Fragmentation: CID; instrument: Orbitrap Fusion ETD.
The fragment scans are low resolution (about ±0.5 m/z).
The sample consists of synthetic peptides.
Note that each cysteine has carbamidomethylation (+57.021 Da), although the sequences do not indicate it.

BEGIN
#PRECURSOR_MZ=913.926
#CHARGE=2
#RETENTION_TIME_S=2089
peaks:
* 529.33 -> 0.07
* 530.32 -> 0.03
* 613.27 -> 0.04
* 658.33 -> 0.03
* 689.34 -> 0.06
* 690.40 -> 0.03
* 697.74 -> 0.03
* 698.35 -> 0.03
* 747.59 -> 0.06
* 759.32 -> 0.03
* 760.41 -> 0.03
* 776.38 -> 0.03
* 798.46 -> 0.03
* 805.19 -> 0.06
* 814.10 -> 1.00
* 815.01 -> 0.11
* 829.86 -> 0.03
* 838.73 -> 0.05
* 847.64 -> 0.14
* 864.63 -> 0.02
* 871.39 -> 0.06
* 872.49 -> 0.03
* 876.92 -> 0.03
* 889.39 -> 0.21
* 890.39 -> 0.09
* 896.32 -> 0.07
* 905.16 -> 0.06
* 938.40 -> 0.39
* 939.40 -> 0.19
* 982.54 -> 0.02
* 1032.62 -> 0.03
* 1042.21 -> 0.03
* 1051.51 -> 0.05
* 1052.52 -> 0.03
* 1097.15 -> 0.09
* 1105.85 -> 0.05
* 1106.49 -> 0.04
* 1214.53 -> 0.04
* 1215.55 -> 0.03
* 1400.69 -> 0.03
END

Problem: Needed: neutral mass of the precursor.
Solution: A neutral mass of 1825.837 Da follows from (m/z − 1.00728) × 2.

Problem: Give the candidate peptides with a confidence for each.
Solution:
1. VTPEGEYIPLDHQDVD (confidence 0.99)

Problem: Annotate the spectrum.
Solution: {"814.10": "y14++", "938.40": "y8", "889.39": "b8", "939.40": "y8 M+1", "847.64": "b15++", "890.39": "b8 M+1", "871.39": "b8-H2O", "1051.51": "y9", "872.49": "b8-H2O M+1", "776.38": "b7", "759.32": "b7-NH3", "1400.69": "y12", "1052.52": "y9 M+1"}

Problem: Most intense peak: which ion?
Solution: The peak at m/z 814.10 belongs to y14++, i.e. the last 14 residues (PEGEYIPLDHQDVD), charge 2+.

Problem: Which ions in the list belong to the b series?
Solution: b7, b8 and b15.